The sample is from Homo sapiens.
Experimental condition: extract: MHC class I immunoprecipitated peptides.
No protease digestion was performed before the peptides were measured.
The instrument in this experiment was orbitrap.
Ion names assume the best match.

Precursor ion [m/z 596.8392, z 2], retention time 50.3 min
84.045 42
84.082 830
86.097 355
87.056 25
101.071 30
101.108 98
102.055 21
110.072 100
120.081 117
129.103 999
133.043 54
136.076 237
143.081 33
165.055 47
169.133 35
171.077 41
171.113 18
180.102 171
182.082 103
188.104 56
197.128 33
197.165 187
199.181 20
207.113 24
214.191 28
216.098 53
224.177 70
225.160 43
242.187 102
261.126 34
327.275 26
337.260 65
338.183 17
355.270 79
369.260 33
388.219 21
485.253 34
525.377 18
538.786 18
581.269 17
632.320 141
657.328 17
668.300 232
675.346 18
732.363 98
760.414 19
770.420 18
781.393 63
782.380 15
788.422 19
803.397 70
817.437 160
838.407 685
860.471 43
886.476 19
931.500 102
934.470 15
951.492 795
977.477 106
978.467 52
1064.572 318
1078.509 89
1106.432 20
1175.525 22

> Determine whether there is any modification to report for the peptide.
The answer is no.

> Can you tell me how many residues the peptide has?
Residue count: 10.

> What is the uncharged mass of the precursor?
The expression (m/z − 1.00728) × 2 evaluates to 1191.664 Da.

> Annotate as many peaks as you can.
y1 +Y 182.082, y4 +QRD 581.269, y5 +S 668.300, y7 +GI 838.407, y8 +I 951.492, y9 +L 1064.572, b2 +KL 242.187, b3 +I 355.270, b5 +GI 525.377, y8-NH3 934.470, b2-H2O 224.177, b2-NH3 225.160, b3-H2O 337.260, a1 101.108, a2 214.191, a3 327.275, internal IG 171.113, internal SQ-CO 188.104, internal SQ 216.098, Q-NH3 immonium 84.045, K-NH3 immonium 84.082, L/I immonium 86.097, Q immonium 101.071, Y immonium 136.076

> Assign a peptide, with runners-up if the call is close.
KLIGISQRDY [confident, 99%]

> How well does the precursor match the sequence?
Error +2.2 ppm vs. calculated m/z 596.8379.

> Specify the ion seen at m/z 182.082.
m/z: 182.082 | Ion: y1 | Description: the last residue (Y), charge 1+

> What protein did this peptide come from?
Translation initiation factor eIF2 assembly protein (CDC123, O75794), residues 186 to 195.

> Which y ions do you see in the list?
y1, y4, y5, y7, y8 and y9.